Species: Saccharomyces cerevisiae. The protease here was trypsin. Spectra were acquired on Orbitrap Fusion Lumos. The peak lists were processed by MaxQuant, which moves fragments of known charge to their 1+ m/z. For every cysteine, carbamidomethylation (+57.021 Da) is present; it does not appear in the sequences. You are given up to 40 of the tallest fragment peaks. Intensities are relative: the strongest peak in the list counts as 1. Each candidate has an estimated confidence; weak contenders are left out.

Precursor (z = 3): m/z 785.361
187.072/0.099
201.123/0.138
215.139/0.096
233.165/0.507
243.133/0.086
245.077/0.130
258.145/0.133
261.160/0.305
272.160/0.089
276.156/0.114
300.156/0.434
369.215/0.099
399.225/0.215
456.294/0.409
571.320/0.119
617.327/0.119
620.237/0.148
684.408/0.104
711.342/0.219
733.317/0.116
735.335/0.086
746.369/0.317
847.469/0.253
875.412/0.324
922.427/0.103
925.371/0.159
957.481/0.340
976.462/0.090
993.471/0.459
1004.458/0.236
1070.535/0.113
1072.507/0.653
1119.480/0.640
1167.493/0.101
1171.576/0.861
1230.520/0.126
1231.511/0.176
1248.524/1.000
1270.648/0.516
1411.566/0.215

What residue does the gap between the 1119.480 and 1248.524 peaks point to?
The step is 129.044; glutamate (E) has residue mass 129.043 and matches it.

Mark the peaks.
276.156 [y2]; 617.327 [y5]; 746.369 [y6]; 875.412 [y7]; 1004.458 [y8]; 1119.480 [y9]; 1248.524 [y10]; 261.160 [b2]; 922.427 [b8]; 993.471 [b9]; 258.145 [y2-H2O]; 1230.520 [y10-H2O]; 233.165 [a2]; 215.139 [int IE-CO]; 243.133 [int IE]; 245.077 [int ED]

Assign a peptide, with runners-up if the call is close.
FIIDSMTNAIEDEEENNLEK
Assignment confidence: confident